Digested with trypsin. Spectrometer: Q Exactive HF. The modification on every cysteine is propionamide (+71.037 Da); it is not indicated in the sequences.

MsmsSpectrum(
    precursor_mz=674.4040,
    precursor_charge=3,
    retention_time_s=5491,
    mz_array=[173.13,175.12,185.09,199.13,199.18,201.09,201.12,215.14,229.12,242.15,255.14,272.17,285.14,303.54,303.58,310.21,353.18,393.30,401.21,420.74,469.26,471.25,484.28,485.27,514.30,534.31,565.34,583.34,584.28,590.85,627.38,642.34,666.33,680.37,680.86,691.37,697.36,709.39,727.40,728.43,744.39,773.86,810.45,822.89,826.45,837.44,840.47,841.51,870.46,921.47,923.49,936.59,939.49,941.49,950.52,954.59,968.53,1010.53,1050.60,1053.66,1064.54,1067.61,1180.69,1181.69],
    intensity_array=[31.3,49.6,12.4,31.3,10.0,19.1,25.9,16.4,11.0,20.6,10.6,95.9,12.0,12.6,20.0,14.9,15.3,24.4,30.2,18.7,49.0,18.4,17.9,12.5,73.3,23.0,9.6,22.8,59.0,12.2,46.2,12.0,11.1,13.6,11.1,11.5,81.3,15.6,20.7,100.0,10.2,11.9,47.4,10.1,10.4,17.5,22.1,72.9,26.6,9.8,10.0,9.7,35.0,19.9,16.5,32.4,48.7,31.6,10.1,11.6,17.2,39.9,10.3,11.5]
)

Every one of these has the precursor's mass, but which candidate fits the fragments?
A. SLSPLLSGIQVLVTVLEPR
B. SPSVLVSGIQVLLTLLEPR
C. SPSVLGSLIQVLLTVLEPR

Select B (SPSVLVSGIQVLLTLLEPR). b and y ion matches: 5 for A, 17 for B and 6 for C.

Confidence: 0.99
Assigned peaks: {"175.12": "y(1)", "185.09": "b(2)", "215.14": "int LT", "242.15": "int IQ", "255.14": "y(2)-NH3", "272.17": "y(2)", "353.18": "b(4)-H2O", "401.21": "y(3)", "484.28": "b(5)", "514.30": "y(4)", "565.34": "b(6)-H2O", "583.34": "b(6)", "627.38": "y(5)", "709.39": "b(8)-H2O", "727.40": "b(8)", "728.43": "y(6)", "840.47": "b(9)", "841.51": "y(7)", "936.59": "y(8)-H2O", "950.52": "b(10)-H2O", "954.59": "y(8)", "968.53": "b(10)", "1050.60": "b(11)-NH3", "1053.66": "y(9)", "1067.61": "b(11)", "1180.69": "b(12)", "1181.69": "b(12) iso1"}
Likely interfering peptide: TVIQAEIDAAAELIDFFR (3+), giving b(2) 201.12, y(3) 469.26, y(4) 584.28, b(6) 642.34, y(5) 697.36, y(6) 810.45, b(8) 870.46, y(7) 939.49, b(9) 941.49, y(8) 1010.53